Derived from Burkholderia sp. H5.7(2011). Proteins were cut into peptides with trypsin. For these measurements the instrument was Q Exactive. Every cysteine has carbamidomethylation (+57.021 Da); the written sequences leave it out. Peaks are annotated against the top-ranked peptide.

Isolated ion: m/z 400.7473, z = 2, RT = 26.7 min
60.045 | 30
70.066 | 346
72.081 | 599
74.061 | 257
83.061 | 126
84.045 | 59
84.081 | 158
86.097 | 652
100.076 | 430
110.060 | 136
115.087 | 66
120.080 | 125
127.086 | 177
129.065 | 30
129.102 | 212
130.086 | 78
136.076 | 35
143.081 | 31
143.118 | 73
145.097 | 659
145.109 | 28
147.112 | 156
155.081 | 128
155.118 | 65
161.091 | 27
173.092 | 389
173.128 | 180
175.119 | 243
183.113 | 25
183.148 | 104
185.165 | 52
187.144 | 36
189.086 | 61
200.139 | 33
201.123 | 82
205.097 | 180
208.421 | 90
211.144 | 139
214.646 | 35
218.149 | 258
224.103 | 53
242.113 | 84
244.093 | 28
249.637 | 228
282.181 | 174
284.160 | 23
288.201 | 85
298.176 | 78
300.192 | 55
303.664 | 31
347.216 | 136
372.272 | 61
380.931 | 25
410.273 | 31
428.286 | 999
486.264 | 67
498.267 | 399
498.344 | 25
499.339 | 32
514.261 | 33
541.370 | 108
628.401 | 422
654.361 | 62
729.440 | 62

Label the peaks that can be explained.
147.112  y1
218.149  y2
428.286  y4
214.646  y4^2+
541.370  y5
628.401  y6
173.092  b2
129.102  y1-H2O
130.086  y1-NH3
200.139  y2-H2O
201.123  y2-NH3
410.273  y4-H2O
155.081  b2-H2O
242.113  b3-H2O
145.097  a2
161.091  internal-TS-CO
183.148  internal-LP-CO
189.086  internal-TS
211.144  internal-LP
282.181  internal-PLA
298.176  internal-SLP
60.045  imm(S)
70.066  imm(P)
74.061  imm(T)
84.081  imm(K-NH3)
86.097  imm(L/I)

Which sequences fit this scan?
ATSLPLAK
How sure: almost certain
Competing matches: none

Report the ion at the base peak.
The peak at m/z 428.286 is y4: the last 4 residues (PLAK), charge 1+.

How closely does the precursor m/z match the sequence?
theoretical_mz=400.7475; error=-0.4 ppm.

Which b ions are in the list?
b2.